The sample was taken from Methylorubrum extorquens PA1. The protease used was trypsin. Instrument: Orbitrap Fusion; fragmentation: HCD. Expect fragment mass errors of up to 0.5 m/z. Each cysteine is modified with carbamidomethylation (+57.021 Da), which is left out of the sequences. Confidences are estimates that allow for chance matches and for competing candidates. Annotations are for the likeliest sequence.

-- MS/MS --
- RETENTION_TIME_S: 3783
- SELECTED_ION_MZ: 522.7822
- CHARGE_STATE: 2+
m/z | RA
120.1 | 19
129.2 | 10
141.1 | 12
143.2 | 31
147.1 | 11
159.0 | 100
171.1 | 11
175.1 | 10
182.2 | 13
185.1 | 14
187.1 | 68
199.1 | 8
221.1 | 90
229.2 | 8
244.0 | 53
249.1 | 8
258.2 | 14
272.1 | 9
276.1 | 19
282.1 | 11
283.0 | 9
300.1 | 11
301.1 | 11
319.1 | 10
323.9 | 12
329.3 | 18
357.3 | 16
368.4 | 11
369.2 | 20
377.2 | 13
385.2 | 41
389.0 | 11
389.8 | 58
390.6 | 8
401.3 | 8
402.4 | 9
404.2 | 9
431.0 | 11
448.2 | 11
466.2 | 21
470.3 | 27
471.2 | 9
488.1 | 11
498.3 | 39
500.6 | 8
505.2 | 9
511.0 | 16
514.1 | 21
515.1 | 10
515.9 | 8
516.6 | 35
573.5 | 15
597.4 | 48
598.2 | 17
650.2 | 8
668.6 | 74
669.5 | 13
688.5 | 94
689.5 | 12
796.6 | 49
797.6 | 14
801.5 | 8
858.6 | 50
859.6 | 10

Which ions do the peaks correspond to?
147.1: y1
276.1: y2
573.5: y5
688.5: y6
801.5: y7
401.3: y7 2+
858.6: y8
187.1: b2
244.0: b3
357.3: b4
129.2: y1-H2O
258.2: y2-H2O
159.0: a2
329.3: a4
514.1: precursor-H2O 2+
689.5: y6 M+1
859.6: y8 M+1

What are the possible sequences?
#1 DAGIDALIEK - confident, 99%

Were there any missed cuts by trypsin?
No, none.

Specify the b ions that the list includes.
b2, b3 and b4.

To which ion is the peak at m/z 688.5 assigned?
m/z 688.5: y6, the last 6 residues (DALIEK), charge 1+.